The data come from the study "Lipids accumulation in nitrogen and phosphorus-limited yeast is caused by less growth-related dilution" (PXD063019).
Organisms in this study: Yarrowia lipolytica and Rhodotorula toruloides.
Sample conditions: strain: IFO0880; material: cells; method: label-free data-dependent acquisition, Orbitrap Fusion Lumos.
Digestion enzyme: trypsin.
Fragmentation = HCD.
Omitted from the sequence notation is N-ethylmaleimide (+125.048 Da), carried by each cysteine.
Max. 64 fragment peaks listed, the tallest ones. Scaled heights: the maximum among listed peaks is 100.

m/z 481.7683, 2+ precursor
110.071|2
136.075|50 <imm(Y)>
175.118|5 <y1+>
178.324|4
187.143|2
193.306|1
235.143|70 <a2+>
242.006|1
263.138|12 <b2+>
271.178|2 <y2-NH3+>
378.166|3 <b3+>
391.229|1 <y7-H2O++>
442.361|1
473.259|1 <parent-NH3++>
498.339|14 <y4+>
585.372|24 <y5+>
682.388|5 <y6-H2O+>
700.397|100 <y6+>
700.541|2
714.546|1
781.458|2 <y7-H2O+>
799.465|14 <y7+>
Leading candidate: YVDSPLIR (99%)
Formula: C44H71N11O13
Calculated monoisotopic mass: 961.5233 Da
Error: -1.3 ppm
Intensity explained: 95%
Cleavages seen: 5 of 7
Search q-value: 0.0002
Neutral mass: 961.522 Da
Residues whose order the peaks leave open: P5-I7